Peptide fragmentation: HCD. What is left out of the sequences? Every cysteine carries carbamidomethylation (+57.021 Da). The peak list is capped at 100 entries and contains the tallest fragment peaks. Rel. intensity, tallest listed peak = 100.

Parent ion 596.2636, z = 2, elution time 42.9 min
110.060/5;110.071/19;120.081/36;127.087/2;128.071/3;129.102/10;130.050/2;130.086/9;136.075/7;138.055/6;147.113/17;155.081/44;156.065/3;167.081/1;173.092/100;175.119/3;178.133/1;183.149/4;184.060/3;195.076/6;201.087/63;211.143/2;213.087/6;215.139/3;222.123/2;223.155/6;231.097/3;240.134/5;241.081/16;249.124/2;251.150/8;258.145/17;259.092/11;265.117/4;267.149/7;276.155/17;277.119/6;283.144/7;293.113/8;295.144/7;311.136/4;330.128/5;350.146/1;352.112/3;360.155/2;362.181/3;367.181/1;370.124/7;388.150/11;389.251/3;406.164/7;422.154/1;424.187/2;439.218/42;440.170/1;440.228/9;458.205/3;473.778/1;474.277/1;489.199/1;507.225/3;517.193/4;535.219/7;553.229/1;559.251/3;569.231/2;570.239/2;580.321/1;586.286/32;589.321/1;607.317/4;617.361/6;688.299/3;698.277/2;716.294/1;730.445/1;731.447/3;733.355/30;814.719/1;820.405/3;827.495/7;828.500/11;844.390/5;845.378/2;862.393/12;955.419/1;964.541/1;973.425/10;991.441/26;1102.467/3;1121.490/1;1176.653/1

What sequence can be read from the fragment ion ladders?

The neutral mass of the precursor (m/z 596.2636, 2+) is 1190.513 Da.

y series, C-terminal residue first, counted from water plus a proton (19.018):
y1 147.113: +128.095 = K
y2 276.155: +129.042 = E
y3 439.218: +163.063 = Y
y4 586.286: +147.068 = F
y5 733.355: +147.069 = F
y6 862.393: +129.038 = E
y7 991.441: +129.048 = E
The last y ion falls 200.08 short of MH+, which corresponds to a gap that fits A + E (order open)

b series from the N-terminal end, starting value H+ (1.007):
b2 201.087: +200.080 = a gap that fits A + E (order open)
b3 330.128: +129.041 = E

The steps fix (200.080 Da)EEFFYEK, where a mass stands for residues that they leave open.

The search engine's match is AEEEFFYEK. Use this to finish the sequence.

200.080: AE, 200.080 by calculation
The whole peptide comes to 1190.513 Da, against 1190.513 measured.

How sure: secure
Ion assignments:
ion	m/z
imm. F	120.08
y1-H2O	129.10
y1-NH3	130.09
imm. Y	136.08
y1	147.11
a2	173.09
b2	201.09
int EE-CO	231.10
int EE-H2O	241.08
int EF-CO	249.12
y2-H2O	258.15
int EE	259.09
int YE-CO	265.12
int FF-CO	267.15
y2	276.16
int EF	277.12
int FY-CO	283.14
int YE	293.11
int FF	295.14
int FY	311.14
b3	330.13
y5 2+	367.18
int EFF	424.19
y3	439.22
int FFY	458.21
int EEFF	553.23
y4	586.29
y5	733.36
y6-H2O	844.39
y6-NH3	845.38
y6	862.39
y7-H2O	973.43
y7	991.44
y8-H2O	1102.47